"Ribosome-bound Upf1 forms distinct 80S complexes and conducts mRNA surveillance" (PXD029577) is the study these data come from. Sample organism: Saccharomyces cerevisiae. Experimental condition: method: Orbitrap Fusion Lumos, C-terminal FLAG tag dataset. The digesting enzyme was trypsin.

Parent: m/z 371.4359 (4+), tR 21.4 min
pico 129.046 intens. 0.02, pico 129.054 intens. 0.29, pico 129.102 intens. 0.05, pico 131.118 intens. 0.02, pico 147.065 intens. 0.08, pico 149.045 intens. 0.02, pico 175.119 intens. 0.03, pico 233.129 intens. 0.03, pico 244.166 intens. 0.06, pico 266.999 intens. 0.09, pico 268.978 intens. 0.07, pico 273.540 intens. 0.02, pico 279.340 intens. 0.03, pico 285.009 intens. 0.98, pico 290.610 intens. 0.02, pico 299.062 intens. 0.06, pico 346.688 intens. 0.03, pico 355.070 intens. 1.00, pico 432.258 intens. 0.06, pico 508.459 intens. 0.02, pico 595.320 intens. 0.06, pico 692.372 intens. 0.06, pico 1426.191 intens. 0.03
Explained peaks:
y1	175.119
y5 2+	346.688
y3	432.258
y4	595.320
y5	692.372
Ranked matches:
1. FKGDDDIPYKER: probable
Modified residues: none
Calculated monoisotopic mass: 1481.7151 Da
Share of listed intensity explained: 8%
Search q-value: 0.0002
From protein: Something about silencing protein 10 (SAS10, Q12136)
Residues the ladder does not order: F1-I7, K10-E11